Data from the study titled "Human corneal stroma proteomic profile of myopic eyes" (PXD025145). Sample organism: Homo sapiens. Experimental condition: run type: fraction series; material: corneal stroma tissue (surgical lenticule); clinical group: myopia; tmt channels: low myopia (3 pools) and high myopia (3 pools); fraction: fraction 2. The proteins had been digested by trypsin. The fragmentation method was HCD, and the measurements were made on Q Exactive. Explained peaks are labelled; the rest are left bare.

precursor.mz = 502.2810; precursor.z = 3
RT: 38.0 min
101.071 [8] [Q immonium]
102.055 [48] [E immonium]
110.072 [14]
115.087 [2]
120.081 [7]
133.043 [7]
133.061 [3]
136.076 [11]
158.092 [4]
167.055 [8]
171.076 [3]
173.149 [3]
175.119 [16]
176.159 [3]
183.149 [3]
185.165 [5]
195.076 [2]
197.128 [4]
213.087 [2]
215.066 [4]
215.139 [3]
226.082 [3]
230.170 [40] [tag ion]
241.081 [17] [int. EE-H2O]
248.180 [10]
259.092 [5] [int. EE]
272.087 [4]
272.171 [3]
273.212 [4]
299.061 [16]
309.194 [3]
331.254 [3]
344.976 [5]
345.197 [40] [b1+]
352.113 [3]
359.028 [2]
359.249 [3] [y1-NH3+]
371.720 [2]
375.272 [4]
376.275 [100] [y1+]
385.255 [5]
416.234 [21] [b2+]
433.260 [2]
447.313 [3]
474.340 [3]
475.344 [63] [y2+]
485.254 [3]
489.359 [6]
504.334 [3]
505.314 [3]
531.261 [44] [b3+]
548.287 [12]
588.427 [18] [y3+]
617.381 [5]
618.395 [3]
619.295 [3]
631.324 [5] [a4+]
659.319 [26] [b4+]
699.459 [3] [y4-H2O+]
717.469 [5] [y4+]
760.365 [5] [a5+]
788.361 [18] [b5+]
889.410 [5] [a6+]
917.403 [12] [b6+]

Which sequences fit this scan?
(tmt)-N(deam)ADQEELVK(tmt)
Confidence: confident